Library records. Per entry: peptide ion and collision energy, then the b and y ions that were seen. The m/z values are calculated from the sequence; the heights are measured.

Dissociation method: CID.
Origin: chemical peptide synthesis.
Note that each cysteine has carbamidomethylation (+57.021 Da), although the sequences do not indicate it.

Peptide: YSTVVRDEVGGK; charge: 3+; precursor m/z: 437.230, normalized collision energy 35
131.081	1	y3++
147.113	1	y1
204.134	1	y2
245.137	1	y5++
251.103	10	b2
261.156	1	y3
302.650	1	y6++
353.698	2	b6++
360.224	3	y4
380.701	22	y7++
411.211	3	b7++
430.235	21	y8++
451.219	1	b4
475.733	1	b8++
479.769	17	y9++
489.267	5	y5
525.267	2	b9++
530.293	100	y10++
550.287	1	b5
553.777	1	b10++
573.809	49	y11++
582.288	2	b11++
604.294	3	y6
706.388	1	b6
760.395	1	y7
859.463	1	y8
950.458	1	b8

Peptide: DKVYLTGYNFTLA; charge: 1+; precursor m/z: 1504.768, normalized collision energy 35
451.255	1	y4
506.261	4	b4
565.298	12	y5
619.345	28	b5
720.393	48	b6
728.361	6	y6
777.414	31	b7
785.383	4	y7
886.430	26	y8
940.477	100	b8
999.515	13	y9
1054.520	66	b9
1162.578	16	y10
1201.589	64	b10
1261.646	3	y11
1302.636	48	b11
1389.741	23	y12
1415.721	55	b12

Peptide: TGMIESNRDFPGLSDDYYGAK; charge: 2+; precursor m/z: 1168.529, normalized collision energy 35
403.201	1	b4
438.235	10	y4
532.244	1	b5
576.261	1	b10++
593.275	1	y11++
601.298	38	y5
619.276	1	b6
653.298	1	b12++
709.840	1	b13++
716.325	35	y6
724.322	1	y13++
733.319	1	b7
753.356	1	b14++
802.373	1	y14++
810.870	1	b15++
831.352	8	y7
859.394	3	y15++
868.383	2	b16++
889.420	9	b8
902.910	14	y16++
918.384	26	y8
949.915	4	b17++
967.432	6	y17++
1004.447	100	b9
1023.974	8	y18++
1031.447	7	b18++
1031.468	7	y9
1059.957	4	b19++
1088.490	15	y10
1089.494	13	y19++
1095.476	6	b20++
1151.515	79	b10
1185.542	45	y11
1248.568	4	b11
1305.589	6	b12
1332.611	58	y12
1418.673	35	b13
1447.638	5	y13
1505.705	8	b14
1603.739	6	y14
1620.732	40	b15
1717.782	5	y15
1735.759	58	b16
1804.814	3	y16
1898.823	10	b17
1933.856	2	y17

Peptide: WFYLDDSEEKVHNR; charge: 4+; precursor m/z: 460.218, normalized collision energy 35
145.085	1	y2++
175.119	4	y1
213.614	2	y3++
218.466	1	y5+++
261.480	4	y6+++
263.148	2	y4++
289.162	13	y2
304.495	3	y7+++
327.196	6	y5++
334.155	63	b2
371.848	54	y9+++
391.717	20	y6++
426.221	5	y3
447.885	37	y11+++
497.218	8	b3
499.754	23	y8++
502.239	100	y12+++
517.237	2	b12+++
525.289	3	y4
551.262	49	y13+++
555.251	9	b13+++
557.268	36	y9++
610.302	4	b4
614.781	51	y10++
653.384	2	y5
657.288	1	b10++
671.323	22	y11++
725.329	5	b5
752.855	1	y12++
775.352	1	b12++
782.427	1	y6
826.389	1	y13++
832.373	1	b13++
840.356	4	b6
911.469	1	y7
927.388	1	b7
1185.474	1	b9

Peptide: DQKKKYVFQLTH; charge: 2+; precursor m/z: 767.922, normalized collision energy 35
244.093	5	b2
257.124	15	y2
370.208	9	y3
372.188	5	b3
396.224	1	b6++
454.237	1	y7++
498.267	8	y4
500.283	12	b4
518.285	2	y8++
519.293	2	b8++
582.332	59	y9++
583.322	6	b9++
628.378	18	b5
639.864	14	b10++
645.336	37	y5
646.380	38	y10++
690.388	65	b11++
710.409	100	y11++
744.404	28	y6
791.441	7	b6
890.509	28	b7
907.467	52	y7
1035.562	58	y8
1037.578	20	b8
1163.657	38	y9
1165.636	17	b9
1278.720	29	b10
1291.752	5	y10
1379.768	51	b11